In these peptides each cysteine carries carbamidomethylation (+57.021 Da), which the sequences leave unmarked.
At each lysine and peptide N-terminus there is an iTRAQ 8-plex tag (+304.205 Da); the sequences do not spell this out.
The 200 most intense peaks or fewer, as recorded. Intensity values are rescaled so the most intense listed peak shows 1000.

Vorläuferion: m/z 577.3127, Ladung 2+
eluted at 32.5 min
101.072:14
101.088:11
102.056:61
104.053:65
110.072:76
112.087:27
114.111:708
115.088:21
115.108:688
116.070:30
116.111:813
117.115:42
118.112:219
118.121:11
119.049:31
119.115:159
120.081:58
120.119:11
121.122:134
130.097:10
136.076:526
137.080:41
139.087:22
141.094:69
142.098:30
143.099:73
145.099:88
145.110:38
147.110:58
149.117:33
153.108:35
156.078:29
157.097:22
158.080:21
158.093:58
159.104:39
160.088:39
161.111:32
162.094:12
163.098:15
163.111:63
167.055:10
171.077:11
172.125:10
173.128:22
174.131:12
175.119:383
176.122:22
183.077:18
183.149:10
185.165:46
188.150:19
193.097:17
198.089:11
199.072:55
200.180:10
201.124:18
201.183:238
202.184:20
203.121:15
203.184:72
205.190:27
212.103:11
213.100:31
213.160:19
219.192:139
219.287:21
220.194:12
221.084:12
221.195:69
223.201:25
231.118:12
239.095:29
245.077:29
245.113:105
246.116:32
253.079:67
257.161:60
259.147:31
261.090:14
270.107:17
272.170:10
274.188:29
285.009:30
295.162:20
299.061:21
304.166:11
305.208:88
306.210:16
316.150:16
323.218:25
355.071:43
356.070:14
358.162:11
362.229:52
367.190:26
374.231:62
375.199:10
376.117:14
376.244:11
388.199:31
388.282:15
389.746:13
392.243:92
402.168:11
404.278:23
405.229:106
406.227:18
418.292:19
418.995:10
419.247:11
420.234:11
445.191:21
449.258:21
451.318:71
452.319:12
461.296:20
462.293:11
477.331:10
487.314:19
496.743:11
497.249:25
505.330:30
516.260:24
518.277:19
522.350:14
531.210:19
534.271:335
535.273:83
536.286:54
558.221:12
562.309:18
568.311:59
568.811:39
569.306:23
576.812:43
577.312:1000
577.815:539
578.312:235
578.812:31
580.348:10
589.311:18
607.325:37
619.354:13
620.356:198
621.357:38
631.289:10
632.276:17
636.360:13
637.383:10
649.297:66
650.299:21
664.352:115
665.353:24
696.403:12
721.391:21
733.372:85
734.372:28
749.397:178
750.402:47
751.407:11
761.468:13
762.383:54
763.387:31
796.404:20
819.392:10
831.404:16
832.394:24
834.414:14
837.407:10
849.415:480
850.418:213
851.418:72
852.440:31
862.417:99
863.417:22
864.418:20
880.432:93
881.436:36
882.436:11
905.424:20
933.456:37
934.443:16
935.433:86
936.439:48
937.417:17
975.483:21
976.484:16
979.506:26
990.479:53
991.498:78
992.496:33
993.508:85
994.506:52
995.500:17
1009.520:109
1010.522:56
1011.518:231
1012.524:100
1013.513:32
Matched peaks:
Imm-E	102.06
Imm-M	104.05
Imm-R-17	112.09
reporter ion	114.11
reporter ion	115.11
reporter ion	116.11
reporter ion	117.12
reporter ion	118.11
reporter ion	118.12
reporter ion	119.12
reporter ion	120.12
reporter ion	121.12
y_1-17	158.09
y_1	175.12
y_1 M+1	176.12
y_2-17	257.16
y_2	274.19
y_5-18^2	316.15
int(LDE)	358.16
int(DEM)	376.12
y_3-17	388.20
b_1	392.24
y_3	405.23
a_2	477.33
b_2-18	487.31
b_2	505.33
y_4-18	516.26
y_4	534.27
y_4 M+1	535.27
precursor-18^2	568.31
precursor-18^2 M+1	568.81
precursor^2	577.31
precursor^2 M+1	577.82
precursor^2 M+2	578.31
precursor^2 M+3	578.81
b_3	620.36
b_3 M+1	621.36
y_5-18	631.29
y_5-17	632.28
y_5	649.30
y_5 M+1	650.30
b_4	749.40
b_4 M+1	750.40
b_4 M+2	751.41
y_6	762.38
y_6 M+1	763.39
a_5	852.44
b_5	880.43
b_5 M+1	881.44
b_5 M+2	882.44
b_6	979.51
Peptide candidates:
- SLDEMVR: firm
Chemical formula: C41[13C]7H84N13[15N]O16S
Precursor mass error: -0.6 ppm
Intensity explained: 53%
Source protein: GAR domain-containing protein (C7M84_000457, A0A423TWI2)
Position in protein: 73-79
Organism: Penaeus vannamei
Measured neutral mass: 1152.611 Da
Residues the ladder does not order: none

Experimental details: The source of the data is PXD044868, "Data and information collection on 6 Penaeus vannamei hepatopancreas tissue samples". Source species: Penaeus vannamei. Sample details: material: hepatopancreas; treatment: white spot syndrome virus infection; time: 12 h post infection. The peptides come from proteins digested with trypsin. Instrument of acquisition: Q Exactive HF.